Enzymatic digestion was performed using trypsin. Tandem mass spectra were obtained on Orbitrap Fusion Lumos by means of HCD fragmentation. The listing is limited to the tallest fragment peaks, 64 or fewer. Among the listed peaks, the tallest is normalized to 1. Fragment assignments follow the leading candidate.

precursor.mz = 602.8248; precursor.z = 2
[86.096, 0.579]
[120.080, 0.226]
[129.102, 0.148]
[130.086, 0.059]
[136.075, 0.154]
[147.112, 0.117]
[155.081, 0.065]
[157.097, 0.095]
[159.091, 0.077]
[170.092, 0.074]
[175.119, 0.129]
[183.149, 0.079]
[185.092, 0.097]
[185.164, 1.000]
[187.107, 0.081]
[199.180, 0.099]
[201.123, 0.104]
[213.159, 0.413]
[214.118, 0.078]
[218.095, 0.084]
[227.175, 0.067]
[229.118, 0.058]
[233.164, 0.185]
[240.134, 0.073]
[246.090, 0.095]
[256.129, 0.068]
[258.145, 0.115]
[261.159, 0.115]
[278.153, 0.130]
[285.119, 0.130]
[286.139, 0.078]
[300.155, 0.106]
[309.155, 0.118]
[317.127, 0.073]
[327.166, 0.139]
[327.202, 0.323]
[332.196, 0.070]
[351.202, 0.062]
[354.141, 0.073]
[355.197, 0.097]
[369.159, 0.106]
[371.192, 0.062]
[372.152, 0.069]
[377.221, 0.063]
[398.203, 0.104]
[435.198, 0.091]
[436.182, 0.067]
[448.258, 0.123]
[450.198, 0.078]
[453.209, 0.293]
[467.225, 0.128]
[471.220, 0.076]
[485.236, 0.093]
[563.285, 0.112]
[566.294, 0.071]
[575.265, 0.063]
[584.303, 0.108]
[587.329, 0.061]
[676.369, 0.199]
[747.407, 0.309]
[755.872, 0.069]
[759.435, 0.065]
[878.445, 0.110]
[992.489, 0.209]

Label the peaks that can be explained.
y1 +K (147.112) | y2 +M (278.153) | y3 +V (377.221) | y4 +A (448.258) | y5 +D (563.285) | y6 +L (676.369) | y7 +A (747.407) | y8 +M (878.445) | y9 +N (992.489) | b2 +IV (213.159) | b3 +N (327.202) | y1-18 (129.102) | y1-17 (130.086) | a2 (185.164) | internal-LD-28 (201.123) | internal-VN (214.118) | internal-NM-28 (218.095) | internal-LD (229.118) | internal-NM (246.090) | internal-DAV (286.139) | internal-ALD (300.155) | internal-NMA (317.127) | internal-ALDA (371.192) | L/I immonium (86.096)

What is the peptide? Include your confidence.
1. IVNMALDAVMK: high

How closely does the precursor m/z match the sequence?
Compared with the calculated m/z (602.8251), the error amounts to -0.4 ppm.

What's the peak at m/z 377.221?
m/z 377.221 is identified as y3, representing the last 3 residues (VMK), charge 1+.